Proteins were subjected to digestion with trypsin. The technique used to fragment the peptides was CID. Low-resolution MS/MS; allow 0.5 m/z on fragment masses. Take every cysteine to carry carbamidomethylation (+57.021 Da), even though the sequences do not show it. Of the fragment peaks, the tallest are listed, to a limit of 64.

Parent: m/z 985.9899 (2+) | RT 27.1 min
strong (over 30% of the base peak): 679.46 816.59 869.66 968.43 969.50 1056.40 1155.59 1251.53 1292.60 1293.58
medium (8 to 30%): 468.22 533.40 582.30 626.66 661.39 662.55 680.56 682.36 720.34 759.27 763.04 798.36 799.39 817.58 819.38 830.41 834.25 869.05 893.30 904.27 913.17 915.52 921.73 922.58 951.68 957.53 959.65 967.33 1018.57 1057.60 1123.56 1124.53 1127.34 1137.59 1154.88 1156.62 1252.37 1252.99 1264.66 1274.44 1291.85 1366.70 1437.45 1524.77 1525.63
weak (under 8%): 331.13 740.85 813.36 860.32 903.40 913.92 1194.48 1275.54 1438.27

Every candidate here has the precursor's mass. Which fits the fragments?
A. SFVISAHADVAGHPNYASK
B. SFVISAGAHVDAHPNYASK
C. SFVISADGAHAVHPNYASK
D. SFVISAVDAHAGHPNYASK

C, sequence SFVISADGAHAVHPNYASK.

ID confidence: 99%
Explained peaks: 468.22 y4 | 582.30 y5 | 661.39 y6-H2O | 679.46 y6 | 680.56 y6 isotope | 720.34 b7 | 763.04 y15++ | 798.36 y7-H2O | 816.59 y7 | 817.58 y7 isotope | 819.38 y16++ | 830.41 b9-H2O | 869.05 y17++ | 913.17 b18++ | 915.52 y8 | 957.53 a10 | 1056.40 b11 | 1057.60 b11 isotope | 1123.56 y10 | 1124.53 y10 isotope | 1137.59 b12-H2O | 1155.59 b12 | 1156.62 b12 isotope | 1194.48 y11 | 1251.53 y12 | 1252.37 y12 isotope | 1264.66 a13 | 1292.60 b13 | 1293.58 b13 isotope | 1366.70 y13 | 1524.77 y15 | 1525.63 y15 isotope